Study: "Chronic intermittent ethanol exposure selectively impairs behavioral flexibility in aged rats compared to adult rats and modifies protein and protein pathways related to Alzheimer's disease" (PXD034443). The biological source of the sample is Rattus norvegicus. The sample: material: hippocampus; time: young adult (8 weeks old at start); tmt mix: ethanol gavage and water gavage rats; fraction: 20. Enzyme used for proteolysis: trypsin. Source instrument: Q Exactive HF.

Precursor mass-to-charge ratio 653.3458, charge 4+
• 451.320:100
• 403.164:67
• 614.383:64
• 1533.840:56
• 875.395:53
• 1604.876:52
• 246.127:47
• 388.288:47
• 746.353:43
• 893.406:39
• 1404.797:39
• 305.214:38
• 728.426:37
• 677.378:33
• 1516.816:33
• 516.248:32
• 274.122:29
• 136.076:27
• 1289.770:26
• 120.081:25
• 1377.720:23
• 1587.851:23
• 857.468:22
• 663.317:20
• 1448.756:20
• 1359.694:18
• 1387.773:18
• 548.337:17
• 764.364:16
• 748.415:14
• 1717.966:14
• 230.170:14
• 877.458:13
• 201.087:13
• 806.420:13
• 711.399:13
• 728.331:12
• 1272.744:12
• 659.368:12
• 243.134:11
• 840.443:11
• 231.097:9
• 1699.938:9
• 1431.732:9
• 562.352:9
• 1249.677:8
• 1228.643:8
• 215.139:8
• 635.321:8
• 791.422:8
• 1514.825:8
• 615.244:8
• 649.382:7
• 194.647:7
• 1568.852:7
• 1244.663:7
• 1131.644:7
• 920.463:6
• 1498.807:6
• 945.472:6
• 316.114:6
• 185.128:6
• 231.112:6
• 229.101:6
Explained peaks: immonium F at 120.081 | immonium Y at 136.076 | internal LA at 185.128 | internal AE at 201.087 | internal LE-28 at 215.139 | internal TE at 231.097 | internal LE at 243.134 | a2 at 246.127 | b2 at 274.122 | intact tag at 305.214 | internal AED at 316.114 | b3 at 403.164 | y1 at 451.320 | b4 at 516.248 | internal DK[TMTpro] at 548.337 | internal K[TMTpro]E at 562.352 | y2 at 614.383 | a5 at 635.321 | internal EDK[TMTpro]-18 at 659.368 | b5 at 663.317 | internal EDK[TMTpro] at 677.378 | y3-17 at 711.399 | y3 at 728.426 | b6-18 at 746.353 | internal AEDK[TMTpro] at 748.415 | b6 at 764.364 | internal DK[TMTpro]EN at 791.422 | internal EDK[TMTpro]E at 806.420 | y4-17 at 840.443 | y4 at 857.468 | b7-18 at 875.395 | b12(2+) at 877.458 | b7 at 893.406 | y5-17 at 1272.744 | y5 at 1289.770 | y6-17 at 1387.773 | y6 at 1404.797 | y7-17 at 1516.816 | y7 at 1533.840 | y8-17 at 1587.851 | y8 at 1604.876 | y9-18 at 1699.938 | y9 at 1717.966
Best hit: C[Carbamidomethyl]LELFTELAEDK[TMTpro]ENYK[TMTpro] [99%]
Calculated mass: 2609.3544 Da; Precursor mass error: -0.1 ppm; Bond coverage: 14 of 15; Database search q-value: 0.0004; Order not shown by the fragments: C1-L2